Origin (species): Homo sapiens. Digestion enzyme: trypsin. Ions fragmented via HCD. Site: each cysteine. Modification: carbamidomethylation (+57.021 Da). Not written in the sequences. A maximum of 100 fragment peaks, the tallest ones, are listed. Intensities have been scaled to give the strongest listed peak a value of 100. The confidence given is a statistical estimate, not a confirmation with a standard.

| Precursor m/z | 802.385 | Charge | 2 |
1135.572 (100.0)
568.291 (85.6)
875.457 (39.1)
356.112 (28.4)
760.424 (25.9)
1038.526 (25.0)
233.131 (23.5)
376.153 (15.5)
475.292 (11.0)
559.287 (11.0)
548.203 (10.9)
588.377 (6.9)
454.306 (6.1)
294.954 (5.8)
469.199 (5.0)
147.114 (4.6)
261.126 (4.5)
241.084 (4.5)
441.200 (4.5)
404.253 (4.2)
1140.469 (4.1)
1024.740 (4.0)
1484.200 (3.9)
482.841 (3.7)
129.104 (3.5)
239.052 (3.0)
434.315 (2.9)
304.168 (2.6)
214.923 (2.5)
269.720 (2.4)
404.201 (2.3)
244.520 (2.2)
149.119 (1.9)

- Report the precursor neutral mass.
  With 1.00728 as the proton mass, (m/z − 1.00728) × 2 = 1602.755 Da.

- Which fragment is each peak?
  147.114 -> y1 +K, 475.292 -> y4 +SQI, 588.377 -> y5 +L, 760.424 -> y7 +GD, 875.457 -> y8 +D, 1038.526 -> y9 +Y, 1135.572 -> y10 +P, 568.291 -> y10++, 241.084 -> b2 +[Gln->pyro-Glu]-QE, 356.112 -> b3 +D, 469.199 -> b4 +L, 129.104 -> y1-H2O, 559.287 -> y10-H2O++, 441.200 -> a4, 233.131 -> int. PY-CO, 261.126 -> int. PY, 376.153 -> int. PYD, 548.203 -> int. PYDGD

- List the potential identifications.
  1. [Gln->pyro-Glu]-QEDLPYDGDLSQIK	high, 99%

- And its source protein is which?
  Protein AKNAD1 (AKNAD1, Q5T1N1), residues 14 to 27.

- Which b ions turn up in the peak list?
  b2, b3 and b4.

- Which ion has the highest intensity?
  m/z 1135.572 is assigned as y10, that is, the last 10 residues (PYDGDLSQIK), charge 1+.